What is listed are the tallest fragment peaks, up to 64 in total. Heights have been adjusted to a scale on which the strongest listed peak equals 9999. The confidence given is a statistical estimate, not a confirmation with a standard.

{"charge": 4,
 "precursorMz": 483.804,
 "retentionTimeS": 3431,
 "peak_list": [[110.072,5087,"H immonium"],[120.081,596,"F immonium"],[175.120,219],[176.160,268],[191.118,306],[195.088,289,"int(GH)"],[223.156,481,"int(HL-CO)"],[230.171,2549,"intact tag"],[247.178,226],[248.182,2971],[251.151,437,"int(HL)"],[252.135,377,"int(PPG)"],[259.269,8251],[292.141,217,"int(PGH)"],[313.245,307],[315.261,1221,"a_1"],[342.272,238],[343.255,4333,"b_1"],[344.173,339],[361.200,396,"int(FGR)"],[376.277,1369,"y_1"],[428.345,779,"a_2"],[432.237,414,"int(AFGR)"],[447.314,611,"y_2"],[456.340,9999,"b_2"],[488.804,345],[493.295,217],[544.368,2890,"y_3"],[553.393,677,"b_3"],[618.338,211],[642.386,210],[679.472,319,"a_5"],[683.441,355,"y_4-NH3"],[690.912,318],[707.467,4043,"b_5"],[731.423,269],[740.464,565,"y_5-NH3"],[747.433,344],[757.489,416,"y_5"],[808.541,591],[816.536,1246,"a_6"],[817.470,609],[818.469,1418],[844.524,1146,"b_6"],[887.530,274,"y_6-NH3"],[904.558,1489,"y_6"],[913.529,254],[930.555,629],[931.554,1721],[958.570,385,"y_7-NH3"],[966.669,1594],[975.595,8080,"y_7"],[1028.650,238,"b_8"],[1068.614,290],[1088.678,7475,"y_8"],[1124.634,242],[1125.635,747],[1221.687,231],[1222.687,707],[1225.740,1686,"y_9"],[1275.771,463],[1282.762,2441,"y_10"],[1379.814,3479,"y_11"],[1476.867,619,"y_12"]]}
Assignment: (tmt)-IIPPGHLAFGRPAK(tmt)
Assignment confidence: confident, 99%
PTMs: a TMT 6/10/11-plex tag on the N-terminus and a TMT 6/10/11-plex tag on K14 | Elemental formula: C86[13C]8H152N22[15N]2O19 | Monoisotopic mass: 1931.1875 Da | Backbone bonds with an ion: 12 of 13 | Neutral mass: 1931.187 Da

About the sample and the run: Organism(s): Bacillus subtilis PY79. Experimental condition: strain: PY79; material: mature spores; extract: high pH reversed-phase peptide fraction; fraction: 8. Protein digestion was performed with trypsin. MS instrument: Orbitrap Fusion.